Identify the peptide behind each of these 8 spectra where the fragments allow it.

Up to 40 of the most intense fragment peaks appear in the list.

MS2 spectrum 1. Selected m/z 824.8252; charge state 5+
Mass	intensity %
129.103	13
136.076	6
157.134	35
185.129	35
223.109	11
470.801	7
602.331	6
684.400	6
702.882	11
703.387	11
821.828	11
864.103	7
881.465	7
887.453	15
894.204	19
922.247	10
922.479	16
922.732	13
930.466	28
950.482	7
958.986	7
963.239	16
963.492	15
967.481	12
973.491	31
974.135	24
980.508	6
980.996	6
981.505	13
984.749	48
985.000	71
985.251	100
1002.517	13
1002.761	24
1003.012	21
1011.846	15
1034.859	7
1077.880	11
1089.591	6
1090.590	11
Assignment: LASYLDKVQALEEANNDLENKIQ[Deamidated]DWYDKKGPAAIQK [0.50]; LASYLDKVQALEEANNDLEN[Deamidated]KIQDWYDKKGPAAIQK [0.10]; LASYLDKVQ[Deamidated]ALEEANNDLENKIQDWYDKKGPAAIQK [0.10]; LASYLDKVQALEEANN[Deamidated]DLENKIQDWYDKKGPAAIQK [0.10]; something unlisted [0.20]
Fragment matches, assuming the first:
mz,ion
684.400,y7
470.801,y9++
702.882,y12++
881.465,y15++
1002.517,y17++
887.453,y23+++
930.466,y24+++
973.491,y25+++
1034.859,y27+++
185.129,b2
1089.591,b10
129.103,y1-H2O
157.134,a2
136.076,Imm-Y
703.387,y12++ M+1
1003.012,y17++ M+1

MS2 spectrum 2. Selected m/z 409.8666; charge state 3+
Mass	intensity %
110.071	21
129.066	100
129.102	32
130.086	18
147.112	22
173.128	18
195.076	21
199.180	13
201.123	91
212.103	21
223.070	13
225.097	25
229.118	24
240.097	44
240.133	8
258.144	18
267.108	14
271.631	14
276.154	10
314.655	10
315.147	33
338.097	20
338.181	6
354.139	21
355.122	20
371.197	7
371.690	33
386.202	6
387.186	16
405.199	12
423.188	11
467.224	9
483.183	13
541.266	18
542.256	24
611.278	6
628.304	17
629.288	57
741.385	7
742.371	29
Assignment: EQDLLSHEQ[Deamidated]K [0.99]
Chemical formula: C51H82N14O21 | Residues the ladder does not order: E1-L4
Fragment matches:
mz,ion
147.112,y1
276.154,y2
405.199,y3
542.256,y4
271.631,y4++
629.288,y5
315.147,y5++
742.371,y6
371.690,y6++
129.102,y1-H2O
130.086,y1-NH3
258.144,y2-H2O
387.186,y3-H2O
611.278,y5-H2O
541.266,y9-NH3++
240.097,b2-H2O
355.122,b3-H2O
173.128,internal-LS-CO
201.123,internal-LS
225.097,internal-SH
229.118,internal-DL
267.108,internal-HE
338.181,internal-LSH
354.139,internal-SHE
467.224,internal-LSHE
483.183,internal-SHEQ[Deamidated]
110.071,Imm-H

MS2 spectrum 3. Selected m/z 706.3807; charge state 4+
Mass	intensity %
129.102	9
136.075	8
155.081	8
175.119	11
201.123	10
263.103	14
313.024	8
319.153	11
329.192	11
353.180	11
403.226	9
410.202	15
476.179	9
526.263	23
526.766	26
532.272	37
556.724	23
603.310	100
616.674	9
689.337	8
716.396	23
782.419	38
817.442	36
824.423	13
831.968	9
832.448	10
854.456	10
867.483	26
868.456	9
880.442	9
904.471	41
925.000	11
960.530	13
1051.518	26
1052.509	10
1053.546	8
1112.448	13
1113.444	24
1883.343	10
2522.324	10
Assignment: KKGGPSPGDVEAIKNAIANASTLAEVER [0.90]
Chemical formula: C120H204N36O42 | Residues the ladder does not order: G3-D9, V10-E11, A12-I17, V26-E27
Fragment matches:
mz,ion
175.119,y1
403.226,y3
532.272,y4
603.310,y5
716.396,y6
817.442,y7
904.471,y8
129.102,b2++
824.423,b9
526.766,b11++
831.968,b17++
867.483,b18++
616.674,b19+++
155.081,internal-GP

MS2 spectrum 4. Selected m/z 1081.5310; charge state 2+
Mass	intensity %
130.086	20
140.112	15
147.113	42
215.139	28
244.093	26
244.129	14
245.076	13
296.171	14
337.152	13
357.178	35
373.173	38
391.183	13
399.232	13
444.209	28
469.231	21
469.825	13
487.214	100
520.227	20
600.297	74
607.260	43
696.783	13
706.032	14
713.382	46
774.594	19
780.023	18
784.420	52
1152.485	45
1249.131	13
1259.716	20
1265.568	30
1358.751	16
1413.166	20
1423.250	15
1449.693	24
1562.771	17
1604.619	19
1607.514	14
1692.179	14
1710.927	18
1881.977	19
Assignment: [Carbamyl]-SLQDIIAILGMDELSEEDK [0.99]
Chemical formula: C91H152N22O36S | Residues the ladder does not order: S1-L2, Q3-D4, G10-L14, E17-D18
Fragment matches:
mz,ion
147.113,y1
391.183,y3
520.227,y4
607.260,y5
1152.485,y10
1265.568,y11
1449.693,y13
1562.771,y14
244.129,b2
487.214,b4
600.297,b5
713.382,b6
784.420,b7
130.086,y1-NH3
373.173,y3-H2O
244.093,internal-QD
245.076,internal-DE
357.178,internal-LQD

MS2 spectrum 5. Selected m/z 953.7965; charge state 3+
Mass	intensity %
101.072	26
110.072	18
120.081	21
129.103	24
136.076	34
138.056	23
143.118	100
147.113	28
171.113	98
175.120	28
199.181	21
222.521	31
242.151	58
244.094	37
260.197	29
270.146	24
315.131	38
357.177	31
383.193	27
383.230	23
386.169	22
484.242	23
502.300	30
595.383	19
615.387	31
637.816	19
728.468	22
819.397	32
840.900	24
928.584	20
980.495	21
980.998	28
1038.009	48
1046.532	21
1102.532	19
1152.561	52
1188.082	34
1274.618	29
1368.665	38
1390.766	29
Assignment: AVADQATQN[Deamidated]NSSHGSPDSYSLLLNQLK [0.80]; AVADQATQNN[Deamidated]SSHGSPDSYSLLLNQLK [0.15]
Fragment matches, assuming the first:
mz,ion
147.113,y1
260.197,y2
502.300,y4
615.387,y5
728.468,y6
928.584,y8
1390.766,y12
980.495,y18++
1038.009,y19++
1152.561,y21++
1188.082,y22++
171.113,b2
242.151,b3
357.177,b4
129.103,y1-H2O
143.118,a2
244.094,internal-DQ
315.131,internal-ADQ
386.169,internal-ADQA
101.072,Imm-Q
110.072,Imm-H
136.076,Imm-Y
980.998,y18++ M+1

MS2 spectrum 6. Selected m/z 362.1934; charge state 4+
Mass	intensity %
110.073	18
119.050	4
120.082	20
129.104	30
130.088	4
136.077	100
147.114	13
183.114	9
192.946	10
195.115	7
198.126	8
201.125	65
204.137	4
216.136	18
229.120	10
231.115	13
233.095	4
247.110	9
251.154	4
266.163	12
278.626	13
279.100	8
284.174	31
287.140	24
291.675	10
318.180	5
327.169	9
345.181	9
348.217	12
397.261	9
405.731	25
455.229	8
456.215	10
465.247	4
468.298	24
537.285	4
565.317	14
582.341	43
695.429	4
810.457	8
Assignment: KSQ[Deamidated]QYDLNALHK [0.95]; KSQQ[Deamidated]YDLNALHK [0.05]
Chemical formula: C63H100N18O21 | Residues the ladder does not order: K1-S2, Q4-Y5
Fragment matches, assuming the first:
mz,ion
147.114,y1
284.174,y2
397.261,y3
468.298,y4
582.341,y5
291.675,y5++
695.429,y6
348.217,y6++
810.457,y7
405.731,y7++
216.136,b2
345.181,b3
129.104,y1-H2O
130.088,y1-NH3
266.163,y2-H2O
565.317,y5-NH3
198.126,b2-H2O
327.169,b3-H2O
455.229,b4-H2O
456.215,b4-NH3
201.125,internal-DL-CO
229.120,internal-DL
251.154,internal-LH
279.100,internal-YD
110.073,Imm-H
136.077,Imm-Y

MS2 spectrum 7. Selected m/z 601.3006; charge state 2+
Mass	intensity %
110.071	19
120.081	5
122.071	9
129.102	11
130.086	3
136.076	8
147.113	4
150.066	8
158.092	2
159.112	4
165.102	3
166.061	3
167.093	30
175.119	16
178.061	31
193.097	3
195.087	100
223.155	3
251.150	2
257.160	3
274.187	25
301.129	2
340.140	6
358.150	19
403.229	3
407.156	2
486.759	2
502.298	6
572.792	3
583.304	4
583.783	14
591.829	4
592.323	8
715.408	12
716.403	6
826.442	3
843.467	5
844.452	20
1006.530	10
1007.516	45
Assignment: GHYQ[Deamidated]NVVEVR [0.90]; GHYQN[Deamidated]VVEVR [0.05]
Chemical formula: C52H80N16O17 | Residues the ladder does not order: N5-V6
Fragment matches, assuming the first:
mz,ion
175.119,y1
274.187,y2
403.229,y3
502.298,y4
715.408,y6
844.452,y7
1007.516,y8
572.792,y9++
195.087,b2
358.150,b3
158.092,y1-NH3
257.160,y2-NH3
826.442,y7-H2O
340.140,b3-H2O
167.093,a2
301.129,internal-HY
407.156,internal-YQ[Deamidated]N
110.071,Imm-H
136.076,Imm-Y

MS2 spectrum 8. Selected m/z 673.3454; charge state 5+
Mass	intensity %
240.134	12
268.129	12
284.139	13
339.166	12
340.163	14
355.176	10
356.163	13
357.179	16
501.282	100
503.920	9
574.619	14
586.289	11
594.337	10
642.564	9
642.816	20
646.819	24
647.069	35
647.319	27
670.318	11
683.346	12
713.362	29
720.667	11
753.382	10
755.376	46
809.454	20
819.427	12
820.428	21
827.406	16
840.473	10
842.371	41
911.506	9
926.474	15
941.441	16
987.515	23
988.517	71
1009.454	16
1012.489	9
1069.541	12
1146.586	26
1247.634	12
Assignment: [Acetyl]-C[Carbamidomethyl]LVEKGDVAFVKHQTVPQNTGGKNPDPWAK [0.55]; something unlisted [0.45]
Fragment matches:
mz,ion
501.282,y4
713.362,y6
827.406,y7
1069.541,y10
642.816,y12++
755.376,y14++
503.920,y14+++
340.163,internal-PQN
355.176,internal-PWA

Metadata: The sample derives from Homo sapiens. Cleaved with trypsin. Acquired with HCD fragmentation.